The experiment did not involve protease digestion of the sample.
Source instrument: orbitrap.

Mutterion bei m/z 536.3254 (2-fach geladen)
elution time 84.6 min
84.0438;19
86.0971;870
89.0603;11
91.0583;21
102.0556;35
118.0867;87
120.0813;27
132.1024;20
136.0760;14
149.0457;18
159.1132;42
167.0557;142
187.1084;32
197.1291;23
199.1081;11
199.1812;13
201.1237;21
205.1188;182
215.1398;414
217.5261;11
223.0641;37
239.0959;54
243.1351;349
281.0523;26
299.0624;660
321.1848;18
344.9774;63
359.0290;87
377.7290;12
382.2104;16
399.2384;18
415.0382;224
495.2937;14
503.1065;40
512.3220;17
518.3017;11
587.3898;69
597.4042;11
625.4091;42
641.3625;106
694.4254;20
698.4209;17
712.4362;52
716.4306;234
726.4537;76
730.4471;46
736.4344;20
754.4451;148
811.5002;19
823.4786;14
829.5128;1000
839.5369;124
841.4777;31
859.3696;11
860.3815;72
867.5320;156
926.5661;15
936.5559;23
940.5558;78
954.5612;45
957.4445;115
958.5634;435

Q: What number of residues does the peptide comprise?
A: It has 9 residues.

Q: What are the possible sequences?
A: IEIERILSV
Probability correct: 99%

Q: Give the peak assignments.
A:
84.0438: immonium E-H2O
86.0971: immonium L/I
102.0556: immonium E
118.0867: y1
187.1084: y2-H2O
201.1237: internal-LS
205.1188: y2
215.1398: a2
243.1351: b2
321.1848: b5(2+)
377.7290: b6(2+)
399.2384: internal-IER
512.3220: internal-IERI
587.3898: y5
641.3625: b5
698.4209: y6-H2O
716.4306: y6
726.4537: a6
736.4344: b6-H2O
754.4451: b6
811.5002: y7-H2O
829.5128: y7
839.5369: a7
867.5320: b7
926.5661: a8
936.5559: b8-H2O
940.5558: y8-H2O
954.5612: b8
958.5634: y8

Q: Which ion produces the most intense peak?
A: The peak at m/z 829.5128 is assigned to y7, which represents the last 7 residues (IERILSV), charge 1+.

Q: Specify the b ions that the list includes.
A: b2, b5, b6, b7 and b8.